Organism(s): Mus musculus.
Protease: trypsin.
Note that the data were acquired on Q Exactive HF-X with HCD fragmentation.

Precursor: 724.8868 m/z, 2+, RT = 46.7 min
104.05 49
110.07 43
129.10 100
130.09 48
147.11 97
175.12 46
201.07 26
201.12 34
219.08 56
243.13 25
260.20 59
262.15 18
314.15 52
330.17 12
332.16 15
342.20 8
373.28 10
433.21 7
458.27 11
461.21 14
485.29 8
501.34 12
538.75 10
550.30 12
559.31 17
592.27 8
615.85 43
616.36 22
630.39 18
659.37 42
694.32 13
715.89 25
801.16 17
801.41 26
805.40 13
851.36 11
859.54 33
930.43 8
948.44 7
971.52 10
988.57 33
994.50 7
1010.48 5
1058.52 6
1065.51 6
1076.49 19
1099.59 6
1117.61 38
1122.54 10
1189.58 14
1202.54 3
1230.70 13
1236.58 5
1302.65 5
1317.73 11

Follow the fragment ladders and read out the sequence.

With m/z 724.8868 and charge 2+, the precursor has a neutral mass of 1447.759 Da.

Stepping through the y ions from the C-terminus, beginning from water plus a proton (19.018):
y1 147.11: +128.09 = K
y2 260.20: +113.09 = L/I
y3 373.28: +113.08 = L/I
y4 501.34: +128.06 = Q
y5 630.39: +129.05 = E
y? 988.57: +358.18 = a gap (residues unknown)
y? 1117.61: +129.04 = E
y? 1230.70: +113.09 = L/I
y? 1317.73: +87.03 = S
What remains between the final y ion and the whole peptide (MH+)? 131.04 = M

b series (read from the N-terminus; start 1.007, a proton):
b2 219.08: +218.07 = a gap consistent with A + M(+15.99), or M + S
b3 332.16: +113.08 = L/I
b4 461.21: +129.05 = E
b? 948.44: +487.23 = a gap (residues unknown)
b? 1076.49: +128.05 = Q
b? 1189.58: +113.09 = L/I
b? 1302.65: +113.07 = L/I
How far from the last b ion to MH+ minus water? 128.11 = K

Putting the steps together: MSLE{358.18}EQLLK. This is not a full sequence. Leu and Ile weigh the same, so both are written L.

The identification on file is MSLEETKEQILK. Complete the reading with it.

- ETK: calculated 358.185, observed 358.18
Whole peptide: calculated 1447.759 Da, measured 1447.759.

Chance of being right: 99%
Fragment matches: 147.11 [y(1) +K], 260.20 [y(2) +L], 373.28 [y(3) +I], 501.34 [y(4) +Q], 630.39 [y(5) +E], 988.57 [y(8) +ETK], 1117.61 [y(9) +E], 559.31 [y(9) 2+], 1230.70 [y(10) +L], 615.85 [y(10) 2+], 1317.73 [y(11) +S], 659.37 [y(11) 2+], 219.08 [b(2) +MS], 332.16 [b(3) +L], 461.21 [b(4) +E], 948.44 [b(8)], 1076.49 [b(9) +Q], 538.75 [b(9) 2+], 1189.58 [b(10) +I], 1302.65 [b(11) +L], 129.10 [y(1)-H2O], 130.09 [y(1)-NH3], 1099.59 [y(9)-H2O], 550.30 [y(9)-H2O 2+], 201.07 [b(2)-H2O], 314.15 [b(3)-H2O], 930.43 [b(8)-H2O], 433.21 [a(4)], 715.89 [precursor-H2O 2+], 201.12 [internal SL], 243.13 [internal LE], 330.17 [internal SLE], 104.05 [M immonium]